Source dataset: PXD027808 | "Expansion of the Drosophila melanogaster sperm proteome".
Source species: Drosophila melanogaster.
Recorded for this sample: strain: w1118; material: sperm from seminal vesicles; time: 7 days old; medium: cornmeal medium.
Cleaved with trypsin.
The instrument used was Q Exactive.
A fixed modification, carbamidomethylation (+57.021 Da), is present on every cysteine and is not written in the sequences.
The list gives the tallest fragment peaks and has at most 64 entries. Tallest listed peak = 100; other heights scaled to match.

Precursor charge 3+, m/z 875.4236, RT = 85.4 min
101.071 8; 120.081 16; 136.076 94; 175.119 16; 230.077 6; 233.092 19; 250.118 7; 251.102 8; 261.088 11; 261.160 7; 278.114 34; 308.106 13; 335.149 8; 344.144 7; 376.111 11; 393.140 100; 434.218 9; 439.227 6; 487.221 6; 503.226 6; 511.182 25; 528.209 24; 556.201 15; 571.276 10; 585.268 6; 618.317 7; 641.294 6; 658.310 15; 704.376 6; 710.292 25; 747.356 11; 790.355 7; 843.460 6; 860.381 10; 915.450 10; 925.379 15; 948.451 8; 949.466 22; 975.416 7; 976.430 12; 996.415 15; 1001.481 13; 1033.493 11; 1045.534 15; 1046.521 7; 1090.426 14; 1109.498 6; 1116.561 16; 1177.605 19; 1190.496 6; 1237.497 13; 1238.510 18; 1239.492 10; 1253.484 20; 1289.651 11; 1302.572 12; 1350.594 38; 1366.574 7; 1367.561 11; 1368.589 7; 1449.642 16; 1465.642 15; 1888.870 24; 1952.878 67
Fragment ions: 101.071: immonium Q; 120.081: immonium F; 175.119: y1; 308.106: b2; 618.317: y5; 704.376: b6; 747.356: y6; 949.466: b8; 1001.481: y19-H2O++; 1045.534: y9; 1116.561: y10
Best candidate: FCILAVNMSAQTTAAGLQESIENR 0.90
PTMs: only the fixed ones
Calculated mass: 2623.2734 Da
Backbone bonds with an ion: 8 of 23
Neutral mass: 2623.249 Da
Probably mixed in: YNDYIGAMNLVLFDDAM[+15.9949]SHVCR [z=3] - 278.114: b2; 335.149: y2; 393.140: b3; 434.218: y3; 556.201: b4; 571.276: y4; 658.310: y5